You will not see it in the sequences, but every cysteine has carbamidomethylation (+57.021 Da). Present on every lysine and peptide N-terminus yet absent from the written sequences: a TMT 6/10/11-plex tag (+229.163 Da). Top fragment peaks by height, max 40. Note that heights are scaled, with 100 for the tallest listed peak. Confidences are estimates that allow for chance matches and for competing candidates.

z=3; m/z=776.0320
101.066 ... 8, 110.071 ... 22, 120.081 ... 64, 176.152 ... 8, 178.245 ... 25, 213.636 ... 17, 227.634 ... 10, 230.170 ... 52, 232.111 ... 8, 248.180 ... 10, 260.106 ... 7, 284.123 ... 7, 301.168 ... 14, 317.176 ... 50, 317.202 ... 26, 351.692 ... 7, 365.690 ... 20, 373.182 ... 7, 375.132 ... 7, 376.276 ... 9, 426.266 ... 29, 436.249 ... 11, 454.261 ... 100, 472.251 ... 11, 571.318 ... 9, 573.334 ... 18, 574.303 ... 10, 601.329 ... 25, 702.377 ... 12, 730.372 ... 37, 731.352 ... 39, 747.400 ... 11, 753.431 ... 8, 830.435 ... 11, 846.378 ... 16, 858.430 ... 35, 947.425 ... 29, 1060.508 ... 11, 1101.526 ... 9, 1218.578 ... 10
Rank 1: SHFEQWGTLTDCVVM(+15.99)RD
Certainty: tentative
Not ruled out: SHFEQW(+15.99)GTLTDCVVMRD (doubtful)
Same sequence; the site is what is uncertain.
Neutral mass: 2325.074 Da
Explained peaks for the leading candidate: immonium H at 110.071 | immonium F at 120.081 | b2++ at 227.634 | tag ion at 230.170 | int CV-CO at 232.111 | int CV at 260.106 | b3++ at 301.168 | b1 at 317.202 | b4++ at 365.690 | y3-CH4SO at 373.182 | int DCV at 375.132 | a2 at 426.266 | b2-H2O at 436.249 | b2 at 454.261 | y4-CH4SO at 472.251 | y5-CH4SO at 571.318 | a3 at 573.334 | b3 at 601.329 | a4 at 702.377 | b4 at 730.372 | y6-CH4SO at 731.352 | a5 at 830.435 | y7-CH4SO at 846.378 | b5 at 858.430 | y8-CH4SO at 947.425 | y9-CH4SO at 1060.508 | b7 at 1101.526 | y11-CH4SO at 1218.578

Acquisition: Material from Homo sapiens was analysed. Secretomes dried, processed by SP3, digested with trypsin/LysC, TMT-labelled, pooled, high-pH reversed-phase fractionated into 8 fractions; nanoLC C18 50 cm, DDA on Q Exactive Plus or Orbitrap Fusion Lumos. Sample conditions: material: secretome (cell culture supernatant). Digestion protease: trypsin.